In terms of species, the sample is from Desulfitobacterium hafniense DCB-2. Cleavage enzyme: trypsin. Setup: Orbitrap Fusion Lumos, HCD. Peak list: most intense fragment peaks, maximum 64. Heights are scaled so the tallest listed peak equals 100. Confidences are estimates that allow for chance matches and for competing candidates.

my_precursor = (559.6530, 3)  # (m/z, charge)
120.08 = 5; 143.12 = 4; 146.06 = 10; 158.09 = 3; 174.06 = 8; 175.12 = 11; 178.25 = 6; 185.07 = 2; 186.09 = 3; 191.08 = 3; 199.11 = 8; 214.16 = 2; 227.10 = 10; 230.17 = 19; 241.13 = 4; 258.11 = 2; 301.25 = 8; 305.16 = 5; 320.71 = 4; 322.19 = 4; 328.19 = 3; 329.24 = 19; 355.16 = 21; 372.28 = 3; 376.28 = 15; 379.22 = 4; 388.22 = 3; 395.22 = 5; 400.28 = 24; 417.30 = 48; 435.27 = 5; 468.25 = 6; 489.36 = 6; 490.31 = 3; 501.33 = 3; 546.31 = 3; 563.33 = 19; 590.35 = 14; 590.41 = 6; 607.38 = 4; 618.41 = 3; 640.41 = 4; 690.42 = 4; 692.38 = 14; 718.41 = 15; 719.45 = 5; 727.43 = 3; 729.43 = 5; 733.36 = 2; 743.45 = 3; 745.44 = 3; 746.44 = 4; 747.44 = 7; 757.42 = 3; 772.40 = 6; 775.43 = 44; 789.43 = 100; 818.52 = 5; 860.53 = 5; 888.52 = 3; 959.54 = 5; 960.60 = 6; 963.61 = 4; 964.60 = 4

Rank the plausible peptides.
[TMT6plex]-VAW[Trp->Kynurenin]QGIPEQLFR - high

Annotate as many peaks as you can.
ion	m/z
y1	175.12
y2	322.19
y3	435.27
y4	563.33
y5	692.38
y6	789.43
y6 2+	395.22
y8	959.54
b1	329.24
b2	400.28
b3	590.35
b4	718.41
b5	775.43
b6	888.52
y1-NH3	158.09
y2-NH3	305.16
y4-NH3	546.31
y6-NH3	772.40
b5-H2O	757.42
a1	301.25
a2	372.28
a4	690.42
a5	747.44
a6	860.53
int QG	186.09
int PE-CO	199.11
int PE	227.10
int EQ	258.11
int PEQ	355.16
int IPEQ	468.25
immonium F	120.08
whole tag	230.17

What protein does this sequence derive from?
ABC transporter related (Dhaf_3888, B8FSB6), residues 223 to 234.

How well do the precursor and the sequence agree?
Computed m/z 559.6489, giving +7.3 ppm error.

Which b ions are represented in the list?
b1, b2, b3, b4, b5 and b6.